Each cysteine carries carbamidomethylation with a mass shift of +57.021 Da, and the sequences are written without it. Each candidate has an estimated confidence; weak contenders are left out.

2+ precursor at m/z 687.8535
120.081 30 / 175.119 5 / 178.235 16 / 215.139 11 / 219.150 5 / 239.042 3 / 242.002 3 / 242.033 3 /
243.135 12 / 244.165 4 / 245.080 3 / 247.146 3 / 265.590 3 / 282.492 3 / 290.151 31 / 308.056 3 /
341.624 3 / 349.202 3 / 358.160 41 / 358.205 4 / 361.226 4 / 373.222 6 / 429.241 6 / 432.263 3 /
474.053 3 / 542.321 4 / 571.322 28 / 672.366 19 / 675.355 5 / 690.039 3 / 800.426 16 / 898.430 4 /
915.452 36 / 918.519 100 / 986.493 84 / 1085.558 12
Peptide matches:
* AAFVADQTPTPTR	confident
PTMs: none
Theoretical neutral mass: 1373.6939 Da
Error: -1.1 ppm
Backbone bonds with an ion: 8 of 12
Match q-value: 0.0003
Precursor neutral mass: 1373.692 Da
Order taken from the database: A1-F3, P9-T10, P11-T12
Labelled peaks: 120.081: immonium F; 175.119: y1; 219.150: internal FV-CO; 247.146: internal FV; 290.151: b3; 373.222: y3; 571.322: y5; 672.366: y6; 800.426: y7; 898.430: y8-NH3; 915.452: y8; 986.493: y9; 1085.558: y10

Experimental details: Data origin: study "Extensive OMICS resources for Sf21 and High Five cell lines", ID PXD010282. Organisms in this study: Spodoptera frugiperda and Trichoplusia ni. Sample details: strain: High Five; material: cells; extract: tryptic peptides, high pH reversed-phase prefractionated; method: MaxQuant Andromeda peak list, HCD FTMS. Proteolysis was carried out with trypsin. Where isotope peaks gave a fragment's charge, it was converted to its singly charged m/z.